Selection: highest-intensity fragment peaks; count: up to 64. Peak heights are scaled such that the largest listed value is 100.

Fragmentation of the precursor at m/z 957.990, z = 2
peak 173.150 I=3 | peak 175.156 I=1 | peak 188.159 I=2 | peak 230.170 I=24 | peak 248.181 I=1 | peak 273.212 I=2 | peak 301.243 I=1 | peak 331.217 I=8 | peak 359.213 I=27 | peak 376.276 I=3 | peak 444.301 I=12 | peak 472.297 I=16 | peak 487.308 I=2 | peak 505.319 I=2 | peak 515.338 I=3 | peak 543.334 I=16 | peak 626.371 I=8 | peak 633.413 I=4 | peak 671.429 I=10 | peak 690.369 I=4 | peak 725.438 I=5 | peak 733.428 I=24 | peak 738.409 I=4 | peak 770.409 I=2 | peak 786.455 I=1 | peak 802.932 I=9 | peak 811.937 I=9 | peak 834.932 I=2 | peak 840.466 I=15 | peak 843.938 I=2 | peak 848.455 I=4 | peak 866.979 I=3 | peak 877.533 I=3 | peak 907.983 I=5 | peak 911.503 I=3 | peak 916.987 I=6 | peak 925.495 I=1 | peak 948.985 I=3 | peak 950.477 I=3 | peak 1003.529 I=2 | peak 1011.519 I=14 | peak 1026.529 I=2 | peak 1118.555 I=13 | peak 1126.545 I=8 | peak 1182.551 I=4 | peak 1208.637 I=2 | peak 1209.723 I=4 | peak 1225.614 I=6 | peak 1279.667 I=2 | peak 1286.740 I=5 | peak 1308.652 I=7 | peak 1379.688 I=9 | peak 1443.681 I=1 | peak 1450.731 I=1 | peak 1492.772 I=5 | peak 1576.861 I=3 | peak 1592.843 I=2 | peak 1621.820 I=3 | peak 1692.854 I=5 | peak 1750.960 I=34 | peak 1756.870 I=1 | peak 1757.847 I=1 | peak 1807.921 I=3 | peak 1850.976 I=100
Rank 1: (tmt)-EIAM(ox)VDYDK(succ)EK(tmt)
Posterior probability: 0.90
Modified residues: a TMT 6/10/11-plex tag on the N-terminus, oxidation on M4, succinylation on K9 and a TMT 6/10/11-plex tag on K11
Calculated mass: 1913.9698 Da
Bond coverage: 10 of 10
Measured neutral mass: 1913.965 Da
Order taken from the database: none
Ion assignments:
230.170  tag ion
331.217  a1
359.213  b1
376.276  y1
444.301  a2
472.297  b2
487.308  y2-H2O
505.319  y2
515.338  a3
543.334  b3
626.371  b4-CH4SO
690.369  b4
725.438  b5-CH4SO
733.428  y3
840.466  b6-CH4SO
848.455  y4
948.985  precursor-H2O++
1003.529  b7-CH4SO
1011.519  y5
1118.555  b8-CH4SO
1126.545  y6
1182.551  b8
1225.614  y7
1308.652  y8-CH4SO
1379.688  y9-CH4SO
1443.681  y9
1492.772  y10-CH4SO

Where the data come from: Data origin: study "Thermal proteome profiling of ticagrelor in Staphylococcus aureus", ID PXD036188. The material is from Staphylococcus aureus. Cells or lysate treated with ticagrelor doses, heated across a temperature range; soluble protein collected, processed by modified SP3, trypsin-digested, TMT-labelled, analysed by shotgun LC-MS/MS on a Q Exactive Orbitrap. Sample conditions: tmt mix: ticagrelor doses and temperatures (2D thermal proteome profiling). Cleaved with trypsin. Source instrument: Q Exactive.